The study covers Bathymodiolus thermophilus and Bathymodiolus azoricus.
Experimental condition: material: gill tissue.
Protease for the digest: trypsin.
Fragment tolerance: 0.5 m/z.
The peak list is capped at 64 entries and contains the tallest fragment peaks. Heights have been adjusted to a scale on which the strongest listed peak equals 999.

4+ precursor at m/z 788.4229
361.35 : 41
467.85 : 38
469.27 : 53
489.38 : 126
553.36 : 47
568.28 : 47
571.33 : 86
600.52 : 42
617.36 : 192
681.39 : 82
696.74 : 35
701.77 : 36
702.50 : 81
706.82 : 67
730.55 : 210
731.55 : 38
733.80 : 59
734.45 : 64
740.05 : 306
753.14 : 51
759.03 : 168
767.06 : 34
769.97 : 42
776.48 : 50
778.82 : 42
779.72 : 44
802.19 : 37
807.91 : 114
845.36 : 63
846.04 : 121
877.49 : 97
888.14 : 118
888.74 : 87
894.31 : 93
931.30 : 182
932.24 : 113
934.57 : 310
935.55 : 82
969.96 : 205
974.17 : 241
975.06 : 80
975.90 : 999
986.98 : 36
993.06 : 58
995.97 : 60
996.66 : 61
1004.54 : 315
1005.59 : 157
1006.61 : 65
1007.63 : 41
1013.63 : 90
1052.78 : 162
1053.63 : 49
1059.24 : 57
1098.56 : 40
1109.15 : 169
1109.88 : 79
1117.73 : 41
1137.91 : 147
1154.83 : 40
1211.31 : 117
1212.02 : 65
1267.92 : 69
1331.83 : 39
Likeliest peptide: ILMNDIDLAHISKPVLSENIGFLQQEGR, 99%
Formula: C139H228N38O43S; Theoretical neutral mass: 3149.6543 Da; Precursor mass error: +2.6 ppm; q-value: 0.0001; Neutral mass: 3149.662 Da; Stretches of unproven order: M3-S17, E18-N19, G27-R28
Peaks accounted for:
361.35 → y3
467.85 → y8++
489.38 → y4
617.36 → y5
702.50 → b19+++
730.55 → y6
731.55 → y6 isotope
740.05 → b20+++
759.03 → b21+++
807.91 → b22+++
877.49 → y7
931.30 → b17++
934.57 → y8
935.55 → y8 isotope
974.17 → b26+++
975.90 → y26+++
1013.63 → y27+++
1052.78 → b19++
1109.15 → b20++
1137.91 → b21++
1211.31 → b22++
1267.92 → b23++